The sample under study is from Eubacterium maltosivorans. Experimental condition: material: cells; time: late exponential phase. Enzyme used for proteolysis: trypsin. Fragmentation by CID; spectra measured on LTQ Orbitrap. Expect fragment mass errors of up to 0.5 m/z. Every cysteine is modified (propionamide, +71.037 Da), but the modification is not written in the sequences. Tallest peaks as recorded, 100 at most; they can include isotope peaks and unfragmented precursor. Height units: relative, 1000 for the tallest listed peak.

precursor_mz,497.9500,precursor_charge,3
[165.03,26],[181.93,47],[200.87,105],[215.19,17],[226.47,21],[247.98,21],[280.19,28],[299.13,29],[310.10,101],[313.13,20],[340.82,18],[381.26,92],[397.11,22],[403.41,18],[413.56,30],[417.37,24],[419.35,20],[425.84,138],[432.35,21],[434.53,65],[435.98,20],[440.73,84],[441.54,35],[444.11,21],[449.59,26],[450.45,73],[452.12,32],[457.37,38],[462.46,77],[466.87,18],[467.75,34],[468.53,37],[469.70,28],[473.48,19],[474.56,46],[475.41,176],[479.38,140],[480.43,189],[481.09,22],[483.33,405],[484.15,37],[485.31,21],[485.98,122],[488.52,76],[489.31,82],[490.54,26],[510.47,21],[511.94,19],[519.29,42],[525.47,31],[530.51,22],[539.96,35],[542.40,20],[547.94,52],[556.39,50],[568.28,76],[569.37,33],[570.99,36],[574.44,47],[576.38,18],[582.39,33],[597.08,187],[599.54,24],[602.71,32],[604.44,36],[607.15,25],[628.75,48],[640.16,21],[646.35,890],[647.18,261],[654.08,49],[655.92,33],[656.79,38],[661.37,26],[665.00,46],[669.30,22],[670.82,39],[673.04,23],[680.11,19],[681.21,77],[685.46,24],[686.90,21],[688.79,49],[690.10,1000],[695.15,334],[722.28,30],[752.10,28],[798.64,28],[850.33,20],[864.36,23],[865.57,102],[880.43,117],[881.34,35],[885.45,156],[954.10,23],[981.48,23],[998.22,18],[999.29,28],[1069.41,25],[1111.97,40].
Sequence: LSVNEVKDILAKY - very high, 99%
PTMs: none | Molecular formula: C68H114N16O21 | Calculated monoisotopic mass: 1490.8344 Da | Explained intensity: 39% | Backbone bonds with an ion: 9 of 12 | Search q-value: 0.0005 | Protein match: NADH-quinone oxidoreductase subunit NuoE (CPZ25_017155, A0A4P9CE48) | Location: 144-156 | Precursor neutral mass: 1490.828 Da | Order not fixed by the main ion series: N4-E5, K12-Y13
Peak annotations: 200.87 b2, 310.10 y2, 381.26 y3, 425.84 y7++, 475.41 y8++, 597.08 y10++, 646.35 y11++, 690.10 y12++, 722.28 y6, 885.45 b8